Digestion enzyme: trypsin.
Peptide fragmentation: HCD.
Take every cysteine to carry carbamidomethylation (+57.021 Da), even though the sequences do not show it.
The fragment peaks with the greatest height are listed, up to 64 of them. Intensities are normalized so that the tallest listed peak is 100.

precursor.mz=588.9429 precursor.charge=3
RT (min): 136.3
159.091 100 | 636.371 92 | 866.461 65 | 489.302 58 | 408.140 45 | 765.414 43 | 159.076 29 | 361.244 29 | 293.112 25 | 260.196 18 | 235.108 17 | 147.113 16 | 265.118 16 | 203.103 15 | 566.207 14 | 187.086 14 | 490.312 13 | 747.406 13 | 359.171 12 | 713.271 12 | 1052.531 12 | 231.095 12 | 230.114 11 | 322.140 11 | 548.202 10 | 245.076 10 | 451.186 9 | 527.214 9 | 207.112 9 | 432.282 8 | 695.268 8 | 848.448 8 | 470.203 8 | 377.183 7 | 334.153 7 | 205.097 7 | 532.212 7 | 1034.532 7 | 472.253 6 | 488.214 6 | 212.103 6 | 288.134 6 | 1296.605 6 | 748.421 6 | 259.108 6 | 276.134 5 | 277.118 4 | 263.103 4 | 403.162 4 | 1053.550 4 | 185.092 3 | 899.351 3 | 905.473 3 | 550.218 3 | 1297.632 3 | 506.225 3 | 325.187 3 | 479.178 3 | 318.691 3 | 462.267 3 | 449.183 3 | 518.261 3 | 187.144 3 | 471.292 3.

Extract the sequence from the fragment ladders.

The precursor's neutral mass is 1763.807 Da, given m/z 588.9429 and charge 3+.

y series | from C-terminus | start H2O + H+ (19.018):
y1 147.113: +128.095 = K
y2 260.196: +113.083 = L/I
y3 361.244: +101.048 = T
y4 432.282: +71.038 = A
y5 489.302: +57.020 = G
y6 636.371: +147.069 = F
y7 765.414: +129.043 = E
y8 866.461: +101.047 = T
y9 1052.531: +186.070 = W
From the last y ion to the whole peptide (MH+): 712.28 = a stretch of undetermined residues

From the N-terminus, the b series, with one proton (1.007) as its origin:
b2 159.076: +158.069 = a gap, perhaps A + S, or G + T
b3 322.140: +163.064 = Y
b4 451.186: +129.046 = E
b5 566.207: +115.021 = D
b6 713.271: +147.064 = F
b7 899.351: +186.080 = W

These singly charged ions give only part of the sequence: <gap 158.069>YEDFWTEFGATLK. Any L could be I.

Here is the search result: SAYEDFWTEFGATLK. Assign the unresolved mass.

158.069: SA, 158.069 by calculation
Total: 1763.804 Da calculated, 1763.807 Da from the precursor.

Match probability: 0.99
Fragment ions:
y1 147.113
y2 260.196
y3 361.244
y4 432.282
y5 489.302
y6 636.371
y6++ 318.691
y7 765.414
y8 866.461
y9 1052.531
b2 159.076
b3 322.140
b4 451.186
b5 566.207
b6 713.271
b7 899.351
y5-H2O 471.292
y7-H2O 747.406
y8-H2O 848.448
y9-H2O 1034.532
y9-NH3++ 518.261
b5-H2O 548.202
b6-H2O 695.268
internal FG 205.097
internal AY-CO 207.112
internal GAT-H2O 212.103
internal GAT 230.114
internal AY 235.108
internal ED 245.076
internal EF-H2O 259.108
internal DF 263.103
internal YE-CO 265.118
internal FGA 276.134
internal EF 277.118
internal WT 288.134
internal YE 293.112
internal FW 334.153
internal FGAT 377.183
internal YED 408.140
internal DFW 449.183
internal AYED 479.178
imm. W 159.091